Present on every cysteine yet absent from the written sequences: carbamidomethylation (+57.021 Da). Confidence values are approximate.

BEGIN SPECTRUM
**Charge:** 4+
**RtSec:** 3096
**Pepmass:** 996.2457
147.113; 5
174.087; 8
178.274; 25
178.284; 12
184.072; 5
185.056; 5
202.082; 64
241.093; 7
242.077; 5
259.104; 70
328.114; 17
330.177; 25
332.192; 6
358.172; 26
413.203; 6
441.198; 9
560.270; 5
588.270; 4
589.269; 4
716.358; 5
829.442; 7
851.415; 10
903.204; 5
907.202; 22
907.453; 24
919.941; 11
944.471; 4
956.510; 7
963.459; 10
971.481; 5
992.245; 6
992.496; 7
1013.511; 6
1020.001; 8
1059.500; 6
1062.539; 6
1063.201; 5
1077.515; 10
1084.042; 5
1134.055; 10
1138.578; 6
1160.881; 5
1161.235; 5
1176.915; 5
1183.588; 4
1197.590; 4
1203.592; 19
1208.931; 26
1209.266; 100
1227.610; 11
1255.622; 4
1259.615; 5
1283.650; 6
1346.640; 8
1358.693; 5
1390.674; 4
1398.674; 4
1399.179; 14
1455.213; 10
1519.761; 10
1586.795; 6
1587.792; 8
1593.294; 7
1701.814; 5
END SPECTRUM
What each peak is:
1209.27: y31 3+ 13C
259.10: b3
202.08: b2
1208.93: y31 3+
358.17: b4
330.18: a4
328.11: int PDD
1399.18: y24 2+ 13C
919.94: y15 2+
1077.52: y18 2+
1134.06: y19 2+
1455.21: y25 2+
963.46: y16 2+
851.42: y14 2+
441.20: int PDDI
174.09: a2
1020.00: y17 2+
1346.64: y11
1587.79: y13
241.09: b3-H2O
956.51: y8
1283.65: y22 2+
332.19: y3
147.11: y1
184.07: b2-H2O
242.08: b3-NH3
185.06: b2-NH3
716.36: int PDDIFK
1701.81: y14
1398.67: y24 2+
1183.59: y20 2+
588.27: int PDDIF
Leading candidate: NSGVPDDIFKLDDLSVLDLSHNQLTECPRELENAK 0.99
Mods: only the fixed ones; Formula: C170H273N47O61S; Theoretical neutral mass: 3980.9426 Da; Mass error: +2.8 ppm; Share of listed intensity explained: 67%; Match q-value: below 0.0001; Precursor neutral mass: 3980.954 Da

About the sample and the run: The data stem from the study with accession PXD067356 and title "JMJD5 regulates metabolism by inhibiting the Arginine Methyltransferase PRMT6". The study's record names Homo sapiens and Mus musculus. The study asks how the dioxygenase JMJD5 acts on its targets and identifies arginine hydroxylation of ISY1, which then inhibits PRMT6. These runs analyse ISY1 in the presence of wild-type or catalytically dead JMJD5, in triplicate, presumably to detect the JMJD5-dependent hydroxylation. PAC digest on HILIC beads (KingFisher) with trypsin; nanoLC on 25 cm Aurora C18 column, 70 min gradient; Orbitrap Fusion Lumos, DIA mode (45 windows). Experimental condition: genotype: JMJD5 wild type. Protein cleavage by trypsin. Mass spectrometer Orbitrap Fusion Lumos, fragmentation HCD.